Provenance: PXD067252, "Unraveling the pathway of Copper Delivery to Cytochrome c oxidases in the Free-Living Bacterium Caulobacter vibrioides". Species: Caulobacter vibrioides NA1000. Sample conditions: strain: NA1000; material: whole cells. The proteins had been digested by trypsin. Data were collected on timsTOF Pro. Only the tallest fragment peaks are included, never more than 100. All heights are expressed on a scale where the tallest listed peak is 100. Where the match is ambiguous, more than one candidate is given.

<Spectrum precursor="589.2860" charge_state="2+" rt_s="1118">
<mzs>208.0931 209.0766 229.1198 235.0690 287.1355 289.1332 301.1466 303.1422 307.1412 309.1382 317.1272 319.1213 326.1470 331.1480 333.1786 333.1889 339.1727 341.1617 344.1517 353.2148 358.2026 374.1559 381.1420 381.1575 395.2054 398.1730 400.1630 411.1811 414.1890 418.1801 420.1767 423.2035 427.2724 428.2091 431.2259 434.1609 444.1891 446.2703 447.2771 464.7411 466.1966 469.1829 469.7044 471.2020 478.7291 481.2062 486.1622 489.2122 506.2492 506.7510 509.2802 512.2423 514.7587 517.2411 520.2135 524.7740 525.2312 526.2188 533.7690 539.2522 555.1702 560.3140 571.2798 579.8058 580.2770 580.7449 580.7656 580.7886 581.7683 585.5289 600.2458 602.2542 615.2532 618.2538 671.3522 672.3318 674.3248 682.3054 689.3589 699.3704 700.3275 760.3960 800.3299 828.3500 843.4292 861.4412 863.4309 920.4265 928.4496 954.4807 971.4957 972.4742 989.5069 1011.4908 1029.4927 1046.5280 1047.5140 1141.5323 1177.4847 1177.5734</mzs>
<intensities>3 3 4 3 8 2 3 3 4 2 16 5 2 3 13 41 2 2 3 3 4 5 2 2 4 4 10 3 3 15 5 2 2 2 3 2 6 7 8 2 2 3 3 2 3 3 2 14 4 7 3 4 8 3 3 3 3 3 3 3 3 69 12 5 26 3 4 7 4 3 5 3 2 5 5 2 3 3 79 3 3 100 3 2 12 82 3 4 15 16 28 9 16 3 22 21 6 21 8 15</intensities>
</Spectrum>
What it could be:
#1 MGQTAENIASR: 0.99
Elemental formula: C46H80N16O18S
Calculated monoisotopic mass: 1176.5557 Da
Error: +1.5 ppm
Share of listed intensity explained: 66%
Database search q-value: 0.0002
Protein's organism: Caulobacter vibrioides
Observed mass: 1176.557 Da
Peptide ends: one end was not made by the enzyme
Residues the ladder does not order: A9-R11
Ion assignments: y7 at 760.3960 | y8 at 861.4412 | y6 at 689.3589 | y5 at 560.3140 | y3 at 333.1889 | y9-18 at 971.4957 | p-18^2+ at 580.2770 | y10-17 at 1029.4927 | y10 at 1046.5280 | y9 at 989.5069 | b3 at 317.1272 | b4 at 418.1801 | b5 at 489.2122 | y8-18 at 843.4292 | b4-18 at 400.1630 | y9-17 at 972.4742 | GQT internal at 287.1355 | y10-18^2+ at 514.7587 | y4 at 446.2703 | b6 at 618.2538 | y6-18 at 671.3522 | b6-18 at 600.2458 | p-17^2+ at 580.7656 | y8^2+ at 431.2259 | a3 at 289.1332 | b8-17 at 828.3500 | b5-18 at 471.2020 | y6-17 at 672.3318